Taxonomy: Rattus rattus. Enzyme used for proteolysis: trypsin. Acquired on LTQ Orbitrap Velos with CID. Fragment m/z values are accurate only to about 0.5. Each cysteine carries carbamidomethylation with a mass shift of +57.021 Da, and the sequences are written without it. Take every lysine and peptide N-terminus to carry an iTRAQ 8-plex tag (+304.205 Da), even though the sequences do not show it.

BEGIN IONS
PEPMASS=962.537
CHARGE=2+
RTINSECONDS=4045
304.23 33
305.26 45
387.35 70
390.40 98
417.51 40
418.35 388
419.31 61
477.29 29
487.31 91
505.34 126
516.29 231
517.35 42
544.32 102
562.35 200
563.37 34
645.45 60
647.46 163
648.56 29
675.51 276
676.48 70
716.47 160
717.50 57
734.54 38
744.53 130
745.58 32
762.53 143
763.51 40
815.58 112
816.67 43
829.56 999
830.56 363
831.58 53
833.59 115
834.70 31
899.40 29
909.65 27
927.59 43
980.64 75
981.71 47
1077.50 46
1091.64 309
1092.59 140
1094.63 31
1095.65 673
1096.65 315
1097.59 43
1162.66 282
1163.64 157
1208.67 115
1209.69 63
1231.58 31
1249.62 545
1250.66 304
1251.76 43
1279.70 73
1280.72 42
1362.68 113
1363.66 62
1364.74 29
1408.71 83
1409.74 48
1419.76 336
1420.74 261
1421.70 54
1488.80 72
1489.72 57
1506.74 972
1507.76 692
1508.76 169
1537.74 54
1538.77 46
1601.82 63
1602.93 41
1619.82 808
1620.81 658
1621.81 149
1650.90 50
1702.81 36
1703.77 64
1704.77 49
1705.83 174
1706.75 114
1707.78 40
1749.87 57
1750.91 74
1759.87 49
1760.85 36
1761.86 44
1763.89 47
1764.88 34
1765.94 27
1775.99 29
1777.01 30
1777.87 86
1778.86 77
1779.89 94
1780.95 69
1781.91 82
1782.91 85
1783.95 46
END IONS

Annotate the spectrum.
387.35 y3 +LVR | 516.29 y4 +E | 645.45 y5 +E | 716.47 y6 +A | 829.56 y7 +I | 1091.64 y9 +FD | 1162.66 y10 +A | 1249.62 y11 +S | 1362.68 y12 +L | 1419.76 y13 +G | 1506.74 y14 +S | 418.35 b1 +L | 505.34 b2 +S | 562.35 b3 +G | 675.51 b4 +L | 762.53 b5 +S | 833.59 b6 +A | 980.64 b7 +F | 1095.65 b8 +D | 1208.67 b9 +I | 1279.70 b10 +A | 1408.71 b11 +E | 1537.74 b12 +E | 1650.90 b13 +L | 1749.87 b14 +V | 927.59 y8-NH3 | 1231.58 y11-H2O | 1488.80 y14-H2O | 487.31 b2-H2O | 544.32 b3-H2O | 744.53 b5-H2O | 815.58 b6-H2O | 390.40 a1 | 477.29 a2 | 647.46 a4 | 734.54 a5 | 419.31 b1 isotope | 517.35 y4 isotope | 563.37 b3 isotope | 676.48 b4 isotope | 717.50 y6 isotope | 745.58 b5-H2O isotope | 763.51 b5 isotope | 816.67 b6-H2O isotope | 830.56 y7 isotope | 834.70 b6 isotope | 981.71 b7 isotope | 1092.59 y9 isotope | 1096.65 b8 isotope | 1163.64 y10 isotope | 1209.69 b9 isotope | 1250.66 y11 isotope | 1280.72 b10 isotope | 1363.66 y12 isotope | 1409.74 b11 isotope | 1420.74 y13 isotope | 1507.76 y14 isotope | 1538.77 b12 isotope | 1750.91 b14 isotope

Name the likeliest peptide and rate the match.
- LSGLSAFDIAEELVR, 0.99